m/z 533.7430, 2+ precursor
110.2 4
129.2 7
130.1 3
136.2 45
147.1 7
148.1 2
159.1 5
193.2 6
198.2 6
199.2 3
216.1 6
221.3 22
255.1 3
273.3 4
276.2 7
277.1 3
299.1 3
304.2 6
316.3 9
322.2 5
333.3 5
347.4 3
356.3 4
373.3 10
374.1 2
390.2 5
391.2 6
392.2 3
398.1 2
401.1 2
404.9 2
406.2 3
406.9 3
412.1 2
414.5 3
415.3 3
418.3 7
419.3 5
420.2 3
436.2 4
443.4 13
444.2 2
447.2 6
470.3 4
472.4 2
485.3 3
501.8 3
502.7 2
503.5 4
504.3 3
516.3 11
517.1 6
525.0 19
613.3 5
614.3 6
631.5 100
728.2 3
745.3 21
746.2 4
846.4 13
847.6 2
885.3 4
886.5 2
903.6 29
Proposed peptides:
* YGTNPSNGEK - secure, 99%
PTMs: none | Error: -1.2 ppm | Backbone bonds with an ion: 8 of 9 | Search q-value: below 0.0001 | Species: Homo sapiens
Peak annotations:
110.2 4 none
129.2 7 none
130.1 3 none
136.2 45 none
147.1 7 y_1
148.1 2 none
159.1 5 none
193.2 6 a_2
198.2 6 none
199.2 3 none
216.1 6 none
221.3 22 b_2
255.1 3 none
273.3 4 none
276.2 7 y_2
277.1 3 none
299.1 3 none
304.2 6 b_3-H2O
316.3 9 y_6++ or y_3-NH3
322.2 5 b_3
333.3 5 y_3
347.4 3 none
356.3 4 none
373.3 10 y_7++
374.1 2 none
390.2 5 none
391.2 6 none
392.2 3 none
398.1 2 none
401.1 2 none
404.9 2 none
406.2 3 none
406.9 3 none
412.1 2 none
414.5 3 none
415.3 3 none
418.3 7 b_4-H2O
419.3 5 none
420.2 3 none
436.2 4 b_4
443.4 13 y_9-H2O++
444.2 2 none
447.2 6 y_4
470.3 4 none
472.4 2 none
485.3 3 none
501.8 3 none
502.7 2 none
503.5 4 none
504.3 3 none
516.3 11 b_5-NH3 or y_5-H2O
517.1 6 none
525.0 19 parent-H2O++
613.3 5 y_6-H2O
614.3 6 y_6-NH3
631.5 100 y_6
728.2 3 none
745.3 21 y_7
746.2 4 y_7 iso1
846.4 13 y_8
847.6 2 y_8 iso1
885.3 4 none
886.5 2 none
903.6 29 y_9

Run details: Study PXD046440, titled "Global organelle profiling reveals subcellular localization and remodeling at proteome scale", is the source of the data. The study covers Homo sapiens and Human coronavirus OC43. Conditions of this sample: strain: HEK293; material: cells. Protease for the digest: trypsin. Instrument and fragmentation method: Orbitrap Fusion Lumos, HCD. Fragment masses are of low resolution, good to about 0.5 m/z.